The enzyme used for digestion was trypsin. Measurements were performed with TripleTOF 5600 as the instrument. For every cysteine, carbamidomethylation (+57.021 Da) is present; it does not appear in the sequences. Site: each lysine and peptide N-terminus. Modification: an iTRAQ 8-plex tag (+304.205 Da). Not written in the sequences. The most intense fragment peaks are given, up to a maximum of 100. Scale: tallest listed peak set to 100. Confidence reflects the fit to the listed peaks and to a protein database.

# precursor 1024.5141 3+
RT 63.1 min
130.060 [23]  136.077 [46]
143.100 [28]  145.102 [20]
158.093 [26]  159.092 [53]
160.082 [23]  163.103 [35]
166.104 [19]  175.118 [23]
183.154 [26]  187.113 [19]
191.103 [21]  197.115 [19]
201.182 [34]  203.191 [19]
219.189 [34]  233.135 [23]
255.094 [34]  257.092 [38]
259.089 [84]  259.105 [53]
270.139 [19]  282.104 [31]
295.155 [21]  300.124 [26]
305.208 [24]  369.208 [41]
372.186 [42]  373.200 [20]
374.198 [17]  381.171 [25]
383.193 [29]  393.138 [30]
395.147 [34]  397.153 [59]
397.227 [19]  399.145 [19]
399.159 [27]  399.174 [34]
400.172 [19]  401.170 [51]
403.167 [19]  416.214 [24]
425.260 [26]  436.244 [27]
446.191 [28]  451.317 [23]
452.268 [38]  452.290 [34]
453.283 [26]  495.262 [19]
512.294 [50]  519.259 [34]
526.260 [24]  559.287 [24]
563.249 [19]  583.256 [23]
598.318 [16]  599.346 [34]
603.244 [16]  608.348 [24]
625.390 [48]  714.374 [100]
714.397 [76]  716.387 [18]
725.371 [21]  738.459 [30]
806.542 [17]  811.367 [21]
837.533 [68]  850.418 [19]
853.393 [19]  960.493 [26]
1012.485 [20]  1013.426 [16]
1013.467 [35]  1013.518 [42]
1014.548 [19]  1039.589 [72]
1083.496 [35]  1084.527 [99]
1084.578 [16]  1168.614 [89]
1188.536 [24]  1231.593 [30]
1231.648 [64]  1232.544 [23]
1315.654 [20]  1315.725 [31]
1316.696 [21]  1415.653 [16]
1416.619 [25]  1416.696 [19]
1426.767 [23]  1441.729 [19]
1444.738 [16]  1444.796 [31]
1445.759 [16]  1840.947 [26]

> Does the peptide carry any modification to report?
Modifications to report: none.

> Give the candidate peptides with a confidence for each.
FFDPSDAFPLWEFESDVLLSHLR, confident, 99%

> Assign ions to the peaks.
- b3, 714.374
- b7, 1084.527
- y10, 1168.614
- y9, 1039.589
- y7, 837.533
- immonium W, 159.092
- y4, 512.294
- b2, 599.346
- y6, 738.459
- b8, 1231.593
- y3, 425.260
- y1-NH3, 158.093
- y15, 1840.947
- y5-NH3, 608.348
- y1, 175.118
- y4-NH3, 495.262
- b10, 1441.729
- y12, 1444.738

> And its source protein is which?
SHSP domain-containing protein (Ahy_B08g093129, A0A444Y5B8), residues 58 to 80 (other genes whose proteins hold it: 1).

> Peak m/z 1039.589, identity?
The identity of the m/z 1039.589 peak is y9: the last 9 residues (SDVLLSHLR), charge 1+.

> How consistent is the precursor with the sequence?
Compared with the calculated m/z (1024.5201), the error amounts to -5.8 ppm.